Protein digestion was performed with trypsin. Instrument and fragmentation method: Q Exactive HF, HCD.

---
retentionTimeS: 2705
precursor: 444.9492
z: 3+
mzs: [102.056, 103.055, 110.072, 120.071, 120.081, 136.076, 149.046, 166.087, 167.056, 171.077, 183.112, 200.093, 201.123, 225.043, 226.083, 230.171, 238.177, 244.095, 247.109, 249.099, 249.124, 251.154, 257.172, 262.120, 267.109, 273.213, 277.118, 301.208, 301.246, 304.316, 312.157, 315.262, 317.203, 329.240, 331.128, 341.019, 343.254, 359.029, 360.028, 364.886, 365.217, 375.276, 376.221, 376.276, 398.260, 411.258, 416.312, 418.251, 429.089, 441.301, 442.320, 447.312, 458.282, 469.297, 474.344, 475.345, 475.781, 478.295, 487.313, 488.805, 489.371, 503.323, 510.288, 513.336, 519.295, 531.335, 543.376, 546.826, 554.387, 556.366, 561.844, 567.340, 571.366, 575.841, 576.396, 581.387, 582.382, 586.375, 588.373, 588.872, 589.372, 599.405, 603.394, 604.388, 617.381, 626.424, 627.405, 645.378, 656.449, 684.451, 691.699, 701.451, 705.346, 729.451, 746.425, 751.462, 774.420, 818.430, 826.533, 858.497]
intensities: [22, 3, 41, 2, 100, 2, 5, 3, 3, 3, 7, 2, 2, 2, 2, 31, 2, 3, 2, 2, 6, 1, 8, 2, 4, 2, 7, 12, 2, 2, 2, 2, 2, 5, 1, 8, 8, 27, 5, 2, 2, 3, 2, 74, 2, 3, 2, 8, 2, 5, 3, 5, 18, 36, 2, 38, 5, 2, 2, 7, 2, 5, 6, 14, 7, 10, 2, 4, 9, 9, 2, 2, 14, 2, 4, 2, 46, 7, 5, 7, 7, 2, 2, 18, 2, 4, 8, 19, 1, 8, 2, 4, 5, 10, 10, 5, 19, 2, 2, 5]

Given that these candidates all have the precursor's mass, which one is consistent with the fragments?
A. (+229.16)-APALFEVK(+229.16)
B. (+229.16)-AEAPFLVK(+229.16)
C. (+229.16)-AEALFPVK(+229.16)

Option A.

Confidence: 0.99
Marked peaks: 102.06 E immonium, 120.08 F immonium, 230.17 tag ion, 238.18 y2^2+, 249.12 FE-CO internal, 273.21 a1, 277.12 FE internal, 301.21 b1, 376.28 y1, 398.26 b2, 441.30 a3, 469.30 b3, 475.35 y2, 554.39 a4, 582.38 b4, 586.38 y3-H2O, 604.39 y3, 701.45 a5, 729.45 b5, 751.46 y4, 858.50 b6